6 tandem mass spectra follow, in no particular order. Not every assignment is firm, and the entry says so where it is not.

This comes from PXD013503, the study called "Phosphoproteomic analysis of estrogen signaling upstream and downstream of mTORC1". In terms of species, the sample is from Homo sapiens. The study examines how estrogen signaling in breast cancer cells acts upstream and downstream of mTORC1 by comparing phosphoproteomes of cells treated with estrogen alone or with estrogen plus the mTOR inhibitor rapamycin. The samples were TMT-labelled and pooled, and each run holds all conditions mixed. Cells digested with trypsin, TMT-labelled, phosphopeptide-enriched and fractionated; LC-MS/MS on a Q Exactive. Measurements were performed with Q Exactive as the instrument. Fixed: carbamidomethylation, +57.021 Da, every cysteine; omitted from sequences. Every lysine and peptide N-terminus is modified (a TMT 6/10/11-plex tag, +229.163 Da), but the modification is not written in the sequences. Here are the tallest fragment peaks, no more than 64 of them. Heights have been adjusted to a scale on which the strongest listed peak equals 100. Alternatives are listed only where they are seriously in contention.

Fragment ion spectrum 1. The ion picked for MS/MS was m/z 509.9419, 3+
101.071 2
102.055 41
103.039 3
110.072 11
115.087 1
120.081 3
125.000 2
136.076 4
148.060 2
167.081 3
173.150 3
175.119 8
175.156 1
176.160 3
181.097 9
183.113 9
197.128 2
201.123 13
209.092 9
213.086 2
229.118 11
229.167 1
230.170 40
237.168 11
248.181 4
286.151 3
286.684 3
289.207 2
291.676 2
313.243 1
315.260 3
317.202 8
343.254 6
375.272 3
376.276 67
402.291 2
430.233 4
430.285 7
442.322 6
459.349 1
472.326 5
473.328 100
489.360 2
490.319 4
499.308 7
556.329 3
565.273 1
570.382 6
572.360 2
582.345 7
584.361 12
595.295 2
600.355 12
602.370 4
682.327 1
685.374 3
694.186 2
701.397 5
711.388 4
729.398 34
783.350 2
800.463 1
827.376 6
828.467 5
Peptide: SLS[+79.9663]TEVEPK
How sure: 70%
Could also be: SLST[+79.9663]EVEPK [25%]
Neutral mass: 1526.804 Da
Assigned peaks (first sequence): 102.055 = E immonium | 201.123 = internal-EV-CO | 229.118 = internal-EV | 230.170 = intact tag | 237.168 = y2^2+ | 289.207 = a1 | 317.202 = b1 | 376.276 = y1 | 402.291 = a2 | 430.285 = b2 | 473.328 = y2 | 499.308 = b3-H3PO4 | 584.361 = y3-H2O | 600.355 = b4-H3PO4 | 602.370 = y3 | 729.398 = b5-H3PO4 | 827.376 = b5 | 828.467 = b6-H3PO4

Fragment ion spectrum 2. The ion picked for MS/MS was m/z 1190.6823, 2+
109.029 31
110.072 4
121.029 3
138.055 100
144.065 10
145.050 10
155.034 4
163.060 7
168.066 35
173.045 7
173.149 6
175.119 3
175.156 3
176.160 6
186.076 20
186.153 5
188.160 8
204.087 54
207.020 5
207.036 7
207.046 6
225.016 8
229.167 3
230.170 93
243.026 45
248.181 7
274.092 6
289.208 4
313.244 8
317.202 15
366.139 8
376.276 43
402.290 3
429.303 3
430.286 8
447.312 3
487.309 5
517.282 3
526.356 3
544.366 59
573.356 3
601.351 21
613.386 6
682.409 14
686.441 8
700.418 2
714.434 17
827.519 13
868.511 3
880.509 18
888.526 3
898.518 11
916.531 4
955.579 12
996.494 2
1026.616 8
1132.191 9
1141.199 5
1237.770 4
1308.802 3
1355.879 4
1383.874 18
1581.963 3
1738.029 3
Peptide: none found
Neutral mass: 2379.350 Da

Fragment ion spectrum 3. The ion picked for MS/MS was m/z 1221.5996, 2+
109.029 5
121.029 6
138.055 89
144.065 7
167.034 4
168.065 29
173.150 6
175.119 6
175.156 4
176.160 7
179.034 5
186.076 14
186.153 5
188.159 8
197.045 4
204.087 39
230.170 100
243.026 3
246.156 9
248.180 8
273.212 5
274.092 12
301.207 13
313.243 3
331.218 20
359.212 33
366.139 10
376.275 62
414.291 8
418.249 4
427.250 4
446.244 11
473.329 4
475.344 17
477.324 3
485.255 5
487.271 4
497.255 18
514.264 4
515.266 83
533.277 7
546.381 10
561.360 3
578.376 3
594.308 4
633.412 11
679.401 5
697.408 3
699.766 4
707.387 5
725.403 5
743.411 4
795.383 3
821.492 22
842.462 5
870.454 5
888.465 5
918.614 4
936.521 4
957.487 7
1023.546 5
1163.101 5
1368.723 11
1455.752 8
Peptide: no reliable match
Neutral mass: 2441.185 Da

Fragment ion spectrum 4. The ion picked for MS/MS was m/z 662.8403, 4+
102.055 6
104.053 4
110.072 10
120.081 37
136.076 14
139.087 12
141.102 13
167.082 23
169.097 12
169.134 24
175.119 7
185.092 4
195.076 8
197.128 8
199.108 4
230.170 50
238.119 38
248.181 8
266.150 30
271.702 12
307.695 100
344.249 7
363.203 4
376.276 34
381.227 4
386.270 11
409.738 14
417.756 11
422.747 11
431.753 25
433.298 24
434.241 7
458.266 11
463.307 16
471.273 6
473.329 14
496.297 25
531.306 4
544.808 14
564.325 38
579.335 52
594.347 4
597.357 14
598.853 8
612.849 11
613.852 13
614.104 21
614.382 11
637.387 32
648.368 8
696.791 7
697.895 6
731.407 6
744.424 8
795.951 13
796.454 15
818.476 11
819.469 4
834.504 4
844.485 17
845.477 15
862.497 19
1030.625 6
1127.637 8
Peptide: RIDFTPVS[+79.9663]PAPS[+79.9663]PTRGFGK
How sure: 90%
Mass error: -0.4 ppm; Neutral mass: 2647.332 Da; Order not fixed by the main ion series: I2-D3, P6-S12, P13-R15, G16-F17
Assigned peaks: 120.081 = F immonium | 141.102 = internal-PA-CO | 169.097 = internal-PA | 169.134 = internal-PV-CO | 197.128 = internal-PV | 199.108 = internal-TP | 230.170 = intact tag | 266.150 = internal-PAP | 307.695 = b3^2+ | 376.276 = y1 | 381.227 = b4^2+ | 386.270 = b1 | 422.747 = b5-H2O^2+ | 431.753 = b5^2+ | 433.298 = y2 | 471.273 = b6-H2O^2+ | 496.297 = y7^2+ | 564.325 = b8-H3PO4^2+ | 579.335 = y9-H3PO4^2+ | 597.357 = b3-NH3 | 612.849 = b9-H3PO4^2+ | 614.382 = b3 | 637.387 = y4 | 648.368 = b10-H3PO4^2+ | 744.424 = b4-NH3 | 834.504 = a5 | 844.485 = b5-H2O | 845.477 = b5-NH3 | 862.497 = b5 | 1127.637 = b8-H3PO4

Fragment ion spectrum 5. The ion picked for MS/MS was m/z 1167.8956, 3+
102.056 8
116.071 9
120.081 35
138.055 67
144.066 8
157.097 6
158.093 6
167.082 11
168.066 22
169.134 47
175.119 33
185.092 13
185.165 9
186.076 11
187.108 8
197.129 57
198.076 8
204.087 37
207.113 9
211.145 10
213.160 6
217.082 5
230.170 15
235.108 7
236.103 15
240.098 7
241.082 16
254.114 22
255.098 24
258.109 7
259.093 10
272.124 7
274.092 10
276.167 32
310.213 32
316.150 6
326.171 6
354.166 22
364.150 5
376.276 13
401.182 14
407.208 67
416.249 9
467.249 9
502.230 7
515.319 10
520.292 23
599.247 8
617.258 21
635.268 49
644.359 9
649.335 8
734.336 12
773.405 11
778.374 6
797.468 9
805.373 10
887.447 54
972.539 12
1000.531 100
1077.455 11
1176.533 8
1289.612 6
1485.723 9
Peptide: none found
Neutral mass: 3500.665 Da

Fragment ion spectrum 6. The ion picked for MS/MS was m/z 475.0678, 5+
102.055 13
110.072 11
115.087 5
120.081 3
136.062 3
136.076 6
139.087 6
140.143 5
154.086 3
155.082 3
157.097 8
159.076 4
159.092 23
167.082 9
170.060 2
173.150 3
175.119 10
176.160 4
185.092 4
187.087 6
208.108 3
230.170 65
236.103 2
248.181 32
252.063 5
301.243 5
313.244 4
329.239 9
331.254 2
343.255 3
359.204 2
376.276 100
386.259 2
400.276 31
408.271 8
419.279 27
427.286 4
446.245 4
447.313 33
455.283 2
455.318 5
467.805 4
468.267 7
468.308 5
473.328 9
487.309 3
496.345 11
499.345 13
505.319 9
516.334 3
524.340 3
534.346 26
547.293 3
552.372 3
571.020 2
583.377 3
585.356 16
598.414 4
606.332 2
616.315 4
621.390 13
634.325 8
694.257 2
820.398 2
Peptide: VAVVRT[+79.9663]PPKS[+79.9663]PSSAK
How sure: 70%
Could also be: VAVVRT[+79.9663]PPKSPS[+79.9663]SAK [20%]
Neutral mass: 2370.303 Da
Assigned peaks (first sequence): 157.097 = internal-PS-CO | 159.076 = internal-SA | 167.082 = internal-PS-H2O | 185.092 = internal-PS | 230.170 = intact tag | 301.243 = a1 | 329.239 = b1 | 376.276 = y1 | 400.276 = b2 | 419.279 = b6-H3PO4^2+ | 447.313 = y2 | 455.318 = internal-PK | 467.805 = b7-H3PO4^2+ | 468.267 = b6^2+ | 468.308 = b7-H3PO4^2+ M+1 | 499.345 = b3 | 516.334 = y3-H2O | 534.346 = y3 | 552.372 = internal-PPK | 598.414 = b4